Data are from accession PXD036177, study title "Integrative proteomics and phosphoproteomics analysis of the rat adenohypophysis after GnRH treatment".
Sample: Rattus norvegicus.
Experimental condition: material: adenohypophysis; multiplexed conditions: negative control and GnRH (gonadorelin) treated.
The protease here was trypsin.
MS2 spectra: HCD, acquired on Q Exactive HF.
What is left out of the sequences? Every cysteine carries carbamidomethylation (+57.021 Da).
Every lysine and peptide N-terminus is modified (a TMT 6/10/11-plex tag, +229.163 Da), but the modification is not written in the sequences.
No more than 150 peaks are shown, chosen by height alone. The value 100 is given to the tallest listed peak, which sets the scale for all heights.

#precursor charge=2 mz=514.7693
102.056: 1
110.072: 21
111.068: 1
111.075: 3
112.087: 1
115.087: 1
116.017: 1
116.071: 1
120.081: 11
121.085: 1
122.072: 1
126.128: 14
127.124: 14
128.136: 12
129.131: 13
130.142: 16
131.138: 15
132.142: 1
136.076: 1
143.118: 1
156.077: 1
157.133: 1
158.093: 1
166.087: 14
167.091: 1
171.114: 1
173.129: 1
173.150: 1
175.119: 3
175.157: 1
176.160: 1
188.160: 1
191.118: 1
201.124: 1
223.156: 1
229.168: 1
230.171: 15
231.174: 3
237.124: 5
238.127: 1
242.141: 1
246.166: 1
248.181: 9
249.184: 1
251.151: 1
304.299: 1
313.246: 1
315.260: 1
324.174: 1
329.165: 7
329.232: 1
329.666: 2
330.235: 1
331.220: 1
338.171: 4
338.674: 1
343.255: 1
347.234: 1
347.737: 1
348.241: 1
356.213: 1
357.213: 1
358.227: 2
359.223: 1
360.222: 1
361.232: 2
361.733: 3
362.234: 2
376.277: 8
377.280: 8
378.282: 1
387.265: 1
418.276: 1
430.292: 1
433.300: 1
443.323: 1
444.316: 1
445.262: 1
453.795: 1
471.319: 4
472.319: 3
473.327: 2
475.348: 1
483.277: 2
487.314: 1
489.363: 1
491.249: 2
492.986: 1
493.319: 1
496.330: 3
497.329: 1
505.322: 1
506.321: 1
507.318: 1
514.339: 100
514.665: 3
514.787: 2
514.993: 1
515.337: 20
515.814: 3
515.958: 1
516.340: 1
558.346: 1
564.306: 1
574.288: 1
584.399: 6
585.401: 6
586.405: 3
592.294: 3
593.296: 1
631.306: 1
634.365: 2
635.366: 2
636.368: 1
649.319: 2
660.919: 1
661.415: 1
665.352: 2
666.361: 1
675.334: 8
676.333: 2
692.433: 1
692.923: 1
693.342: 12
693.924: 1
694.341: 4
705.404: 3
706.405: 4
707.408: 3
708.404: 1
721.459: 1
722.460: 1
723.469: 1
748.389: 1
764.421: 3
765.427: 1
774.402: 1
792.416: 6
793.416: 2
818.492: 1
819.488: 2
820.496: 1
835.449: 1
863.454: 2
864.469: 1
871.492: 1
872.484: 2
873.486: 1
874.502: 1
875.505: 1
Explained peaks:
120.08 → imm(F)
121.09 → imm(F) isotope
126.13 → reporter
127.12 → reporter
128.14 → reporter
129.13 → reporter
130.14 → reporter
131.14 → reporter
132.14 → reporter isotope
166.09 → y1
167.09 → y1 isotope
230.17 → whole tag
231.17 → whole tag isotope
237.12 → y2
238.13 → y2 isotope
331.22 → b1
491.25 → b2
564.31 → a3
574.29 → b3-H2O
592.29 → b3
593.30 → b3 isotope
665.35 → a4
666.36 → a4 isotope
675.33 → b4-H2O
676.33 → b4-H2O isotope
693.34 → b4
694.34 → b4 isotope
764.42 → a5
765.43 → a5 isotope
774.40 → b5-H2O
792.42 → b5
793.42 → b5 isotope
863.45 → b6
First choice: TCTTVAF
Est. probability: 98%
Other contenders: none
Mods: only the fixed ones; Formula: C42[13C]4H74N9[15N]O14S; Calculated mass: 1027.5211 Da; Precursor mass error: +2.8 ppm; Observed mass: 1027.524 Da; Stretches of unproven order: none